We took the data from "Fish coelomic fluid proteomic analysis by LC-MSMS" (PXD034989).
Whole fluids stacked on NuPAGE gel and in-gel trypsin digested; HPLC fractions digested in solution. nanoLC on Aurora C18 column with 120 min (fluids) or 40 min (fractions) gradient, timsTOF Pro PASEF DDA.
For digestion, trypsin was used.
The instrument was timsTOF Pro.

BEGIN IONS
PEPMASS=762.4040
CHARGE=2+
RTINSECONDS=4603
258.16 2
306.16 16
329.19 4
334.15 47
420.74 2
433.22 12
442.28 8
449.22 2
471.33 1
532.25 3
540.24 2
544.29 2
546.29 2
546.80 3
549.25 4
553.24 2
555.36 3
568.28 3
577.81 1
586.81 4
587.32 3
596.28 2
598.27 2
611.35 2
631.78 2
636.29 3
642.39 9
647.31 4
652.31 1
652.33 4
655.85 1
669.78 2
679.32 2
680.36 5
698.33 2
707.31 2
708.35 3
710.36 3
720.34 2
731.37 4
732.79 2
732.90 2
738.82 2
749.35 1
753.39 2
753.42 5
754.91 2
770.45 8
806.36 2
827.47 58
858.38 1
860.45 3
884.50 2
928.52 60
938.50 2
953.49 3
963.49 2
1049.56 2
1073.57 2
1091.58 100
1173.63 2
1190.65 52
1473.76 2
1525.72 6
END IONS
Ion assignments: 329.19 [y3] | 442.28 [y4] | 555.36 [y5] | 642.39 [y6] | 770.45 [y7] | 827.47 [y8] | 928.52 [y9] | 1091.58 [y10] | 546.29 [y10^2] | 1190.65 [y11] | 334.15 [b2] | 433.22 [b3] | 596.28 [b4] | 753.42 [y7-NH3] | 1073.57 [y10-H2O] | 1173.63 [y11-NH3] | 586.81 [y11-H2O^2] | 587.32 [y11-NH3^2] | 680.36 [y12-NH3^2] | 679.32 [b5-H2O] | 306.16 [a2] | 568.28 [a4] | 753.39 [precursor-H2O^2]
Assignment: FWVYTGQSLLGPR
Confidence in the match: 99%
PTMs: none
Formula: C73H106N18O18
Calculated monoisotopic mass: 1522.7932 Da
Error: +0.1 ppm
Matched intensity: 81%
Cleavages seen: 9 of 12
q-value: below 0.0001
Neutral mass: 1522.793 Da